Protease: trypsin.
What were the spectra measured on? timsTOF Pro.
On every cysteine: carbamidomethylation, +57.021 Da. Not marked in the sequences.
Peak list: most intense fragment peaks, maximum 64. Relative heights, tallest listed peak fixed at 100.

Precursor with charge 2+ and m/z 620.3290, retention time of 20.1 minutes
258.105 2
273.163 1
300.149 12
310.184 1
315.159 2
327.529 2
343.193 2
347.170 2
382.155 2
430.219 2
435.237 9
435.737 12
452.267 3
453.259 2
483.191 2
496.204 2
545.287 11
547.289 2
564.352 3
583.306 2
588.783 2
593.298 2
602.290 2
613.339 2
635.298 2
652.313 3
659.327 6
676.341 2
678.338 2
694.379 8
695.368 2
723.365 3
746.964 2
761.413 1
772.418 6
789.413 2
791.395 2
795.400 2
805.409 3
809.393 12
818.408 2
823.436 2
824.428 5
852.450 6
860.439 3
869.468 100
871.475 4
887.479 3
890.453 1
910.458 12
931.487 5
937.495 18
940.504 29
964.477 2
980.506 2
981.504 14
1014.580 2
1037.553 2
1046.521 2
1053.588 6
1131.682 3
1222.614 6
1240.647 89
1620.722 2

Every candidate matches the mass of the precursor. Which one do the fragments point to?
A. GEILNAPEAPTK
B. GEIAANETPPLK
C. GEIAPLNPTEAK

Result: C, GEIAPLNPTEAK. Ion types: b and y; matched: 5 for A, 4 for B and 8 for C.

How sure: 0.99
Labelled peaks:
m/z 869.468: y8
m/z 940.504: y9
m/z 545.287: y5
m/z 435.237: y8++
m/z 772.418: y7
m/z 659.327: y6
m/z 1053.588: y10
m/z 678.338: b7-NH3
m/z 695.368: b7
m/z 583.306: y11-NH3++